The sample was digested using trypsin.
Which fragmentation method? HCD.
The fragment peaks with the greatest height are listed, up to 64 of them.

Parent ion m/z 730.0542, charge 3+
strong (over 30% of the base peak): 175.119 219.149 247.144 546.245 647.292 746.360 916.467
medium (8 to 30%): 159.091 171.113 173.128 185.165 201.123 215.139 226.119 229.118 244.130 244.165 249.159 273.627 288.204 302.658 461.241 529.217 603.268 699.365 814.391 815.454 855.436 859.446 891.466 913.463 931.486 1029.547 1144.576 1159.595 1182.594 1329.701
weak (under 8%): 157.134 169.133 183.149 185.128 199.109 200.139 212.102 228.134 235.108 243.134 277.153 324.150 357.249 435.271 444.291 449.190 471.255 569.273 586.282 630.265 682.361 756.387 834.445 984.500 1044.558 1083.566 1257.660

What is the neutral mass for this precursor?
2187.141 Da. Working: subtract the proton mass 1.00728 from the m/z, then multiply by 3.

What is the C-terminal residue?
Arginine (R).

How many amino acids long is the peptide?
The peptide has 19 residues.

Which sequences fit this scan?
- FVVDIDKNIDIGLVTPNC[Carbamidomethyl]R	very high

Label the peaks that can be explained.
647.29 y5
219.15 a2
546.25 y4
746.36 y6
916.47 y8
247.14 b2
175.12 y1
201.12 internal VT
859.45 y7
529.22 y4-NH3
1029.55 y9
1159.60 b10
273.63 y4++
1144.58 y10
931.49 b8
461.24 b4
1329.70 b12
173.13 internal VT-CO
244.13 internal DK
229.12 internal DI
171.11 internal IG
228.13 internal NI
200.14 internal NI-CO
449.19 y3
630.27 y5-NH3
1257.66 y11
324.15 y5++
199.11 internal TP
471.26 internal IDKN
212.10 internal PN

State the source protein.
26S proteasome regulatory subunit 8 (EmuJ_001187600, A0A068Y0N0), residues 119 to 137.

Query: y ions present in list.
y1, y3, y4, y5, y6, y7, y8, y9, y10 and y11.